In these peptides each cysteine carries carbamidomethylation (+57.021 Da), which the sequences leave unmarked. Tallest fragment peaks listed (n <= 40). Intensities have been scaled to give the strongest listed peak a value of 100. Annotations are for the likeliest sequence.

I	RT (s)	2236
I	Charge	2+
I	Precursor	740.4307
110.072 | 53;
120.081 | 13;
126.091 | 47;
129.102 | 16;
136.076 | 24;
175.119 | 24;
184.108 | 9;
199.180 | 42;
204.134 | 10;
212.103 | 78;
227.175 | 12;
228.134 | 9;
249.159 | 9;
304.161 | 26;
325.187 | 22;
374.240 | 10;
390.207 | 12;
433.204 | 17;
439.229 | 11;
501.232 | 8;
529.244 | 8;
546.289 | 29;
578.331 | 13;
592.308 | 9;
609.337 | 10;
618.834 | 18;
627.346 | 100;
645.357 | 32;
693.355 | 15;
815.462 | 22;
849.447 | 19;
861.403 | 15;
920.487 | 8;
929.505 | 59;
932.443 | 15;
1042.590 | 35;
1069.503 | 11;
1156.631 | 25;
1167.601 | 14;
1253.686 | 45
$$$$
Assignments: 126.091 [imm K(ac)-NH3], 175.119 [y1], 184.108 [internal PN-CO], 199.180 [a2], 212.103 [internal PN], 227.175 [b2], 228.134 [internal NI], 304.161 [y2], 325.187 [internal LPN], 433.204 [y3], 439.229 [internal PNIN], 546.289 [y4], 609.337 [internal PNINK(+42.01)], 618.834 [y10-NH3^2], 627.346 [y10^2], 645.357 [y5], 815.462 [y6], 929.505 [y7], 1042.590 [y8], 1156.631 [y9], 1253.686 [y10]
Peptide: LLPNINK(+42.01)VLEER
Confidence in the match: very high
Modified residues: acetylation on K7
Calculated mass: 1478.8457 Da
Error: +0.8 ppm
Share of listed intensity explained: 71%
Cleavages seen: 10 of 11
Observed mass: 1478.847 Da

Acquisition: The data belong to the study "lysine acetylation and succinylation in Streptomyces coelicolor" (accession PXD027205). The sample originates from Streptomyces coelicolor. Digestion was done with trypsin. MS/MS on Q Exactive HF-X, fragmentation by HCD.